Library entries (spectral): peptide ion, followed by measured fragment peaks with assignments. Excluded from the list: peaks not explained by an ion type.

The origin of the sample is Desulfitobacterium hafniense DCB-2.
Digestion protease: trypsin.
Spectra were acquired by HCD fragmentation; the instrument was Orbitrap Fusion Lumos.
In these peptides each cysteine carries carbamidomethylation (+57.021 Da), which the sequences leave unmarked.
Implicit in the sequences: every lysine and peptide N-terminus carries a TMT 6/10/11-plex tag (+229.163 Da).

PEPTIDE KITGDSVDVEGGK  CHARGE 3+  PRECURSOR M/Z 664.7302
- 102.056	8 "imm. E"
- 226.084	8 "EGG-H2O internal"
- 230.172	100 "intact tag"
- 244.095	12 "EGG internal"
- 294.220	9 "b1(2+)"
- 350.764	8 "b2(2+)"
- 376.280	27 "y1"
- 433.300	7 "y2"
- 487.312	52 "b5(2+)"
- 490.323	46 "y3"
- 530.830	17 "b6(2+)"
- 619.368	23 "y4"
- 637.877	45 "b8(2+)"
- 700.521	7 "b2"
- 718.434	11 "y5"
- 833.461	9 "y6"
- 973.615	9 "b5"
ID confidence: confident